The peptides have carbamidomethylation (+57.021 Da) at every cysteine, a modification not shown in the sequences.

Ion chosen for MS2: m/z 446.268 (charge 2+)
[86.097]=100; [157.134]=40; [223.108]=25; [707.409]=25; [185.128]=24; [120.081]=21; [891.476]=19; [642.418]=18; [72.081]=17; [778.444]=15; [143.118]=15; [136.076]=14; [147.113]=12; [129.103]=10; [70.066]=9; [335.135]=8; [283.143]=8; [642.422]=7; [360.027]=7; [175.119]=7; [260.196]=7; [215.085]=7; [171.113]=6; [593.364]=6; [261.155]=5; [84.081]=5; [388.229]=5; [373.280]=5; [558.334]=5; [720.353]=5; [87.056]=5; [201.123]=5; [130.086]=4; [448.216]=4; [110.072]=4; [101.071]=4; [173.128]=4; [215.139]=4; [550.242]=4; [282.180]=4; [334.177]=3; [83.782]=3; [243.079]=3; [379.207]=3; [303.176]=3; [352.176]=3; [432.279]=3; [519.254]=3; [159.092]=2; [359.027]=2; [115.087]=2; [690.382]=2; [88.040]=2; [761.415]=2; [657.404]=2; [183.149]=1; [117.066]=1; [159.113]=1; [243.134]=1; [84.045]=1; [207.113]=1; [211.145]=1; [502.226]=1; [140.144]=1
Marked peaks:
m/z 147.113: y1 +K
m/z 260.196: y2 +L
m/z 373.280: y3 +L
m/z 593.364: y5 +GY
m/z 707.409: y6 +N
m/z 778.444: y7 +A
m/z 185.128: b2 +LA
m/z 519.254: b5 +NGY
m/z 129.103: y1-18
m/z 130.086: y1-17
m/z 690.382: y6-17
m/z 761.415: y7-17
m/z 502.226: b5-17
m/z 157.134: a2
m/z 334.177: internal-GYL
m/z 335.135: internal-NGY
m/z 448.216: internal-NGYL
m/z 84.081: immonium K-17
m/z 86.097: immonium L/I
m/z 87.056: immonium N
m/z 136.076: immonium Y
Candidate peptides:
- LANGYLLK (confidence 0.99)
Elemental formula: C42H70N10O11
Calculated monoisotopic mass: 890.5226 Da
Matched intensity: 54%
Cleavages seen: 6 of 7
Precursor neutral mass: 890.521 Da
Residues whose order the peaks leave open: G4-Y5

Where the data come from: The material is from Arabidopsis thaliana. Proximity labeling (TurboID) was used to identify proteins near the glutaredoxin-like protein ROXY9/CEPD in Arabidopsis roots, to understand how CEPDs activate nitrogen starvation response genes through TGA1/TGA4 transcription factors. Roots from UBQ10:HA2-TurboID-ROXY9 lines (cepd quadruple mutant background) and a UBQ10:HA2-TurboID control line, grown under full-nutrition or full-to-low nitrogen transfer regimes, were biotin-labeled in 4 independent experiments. Experimental condition: strain: Col-0; material: root; treatment: biotin 150 µM, 1 h; extract: streptavidin pull-down of biotinylated proteins. Digestion protease: trypsin. Analysis was carried out on Q Exactive HF. Fragments with a clear isotope pattern were recalculated as singly charged ions.